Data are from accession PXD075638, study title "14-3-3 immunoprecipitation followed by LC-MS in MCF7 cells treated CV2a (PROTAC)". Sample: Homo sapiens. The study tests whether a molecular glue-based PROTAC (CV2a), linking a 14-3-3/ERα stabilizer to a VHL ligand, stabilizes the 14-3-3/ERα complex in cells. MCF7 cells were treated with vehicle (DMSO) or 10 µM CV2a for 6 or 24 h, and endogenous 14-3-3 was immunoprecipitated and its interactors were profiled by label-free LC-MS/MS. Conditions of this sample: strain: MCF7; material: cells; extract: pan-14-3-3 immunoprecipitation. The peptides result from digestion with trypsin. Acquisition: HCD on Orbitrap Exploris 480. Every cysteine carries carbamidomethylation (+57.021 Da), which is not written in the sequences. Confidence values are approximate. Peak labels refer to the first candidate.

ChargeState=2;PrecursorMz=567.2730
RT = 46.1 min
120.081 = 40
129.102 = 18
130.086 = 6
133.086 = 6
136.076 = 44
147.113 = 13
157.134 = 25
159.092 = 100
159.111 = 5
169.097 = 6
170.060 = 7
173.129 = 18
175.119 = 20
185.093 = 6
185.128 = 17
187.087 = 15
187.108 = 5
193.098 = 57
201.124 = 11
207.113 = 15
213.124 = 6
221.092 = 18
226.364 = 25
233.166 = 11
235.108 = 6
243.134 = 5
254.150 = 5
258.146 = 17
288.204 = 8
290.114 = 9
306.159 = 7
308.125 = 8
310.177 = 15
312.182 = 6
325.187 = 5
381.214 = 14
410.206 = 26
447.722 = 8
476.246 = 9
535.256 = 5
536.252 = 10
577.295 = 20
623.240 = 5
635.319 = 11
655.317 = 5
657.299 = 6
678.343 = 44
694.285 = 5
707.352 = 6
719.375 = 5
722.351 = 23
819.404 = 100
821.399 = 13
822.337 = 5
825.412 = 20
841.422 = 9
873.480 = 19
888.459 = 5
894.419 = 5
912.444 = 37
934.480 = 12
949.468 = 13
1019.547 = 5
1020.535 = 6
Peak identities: {"175.119": "y1", "306.159": "y2", "536.252": "y4", "635.319": "y5", "722.351": "y6", "819.404": "y7", "410.206": "y7(2+)", "159.092": "imm. W"}
Best match: GAWPSVTEMR
Match probability: 95%
PTMs: none; Molecular formula: C49H76N14O15S; Mass error: -1.8 ppm; Intensity explained: 29%; Backbone bonds with an ion: 6 of 9; Species: Homo sapiens; Neutral mass: 1132.531 Da
Probable second peptide in the scan: GYSFTTTAER, charge 2, m/z 566.77; its peaks: b2 221.092, b3 308.125, y4 476.246, y5 577.295, y6 678.343, y7 825.412, y8 912.444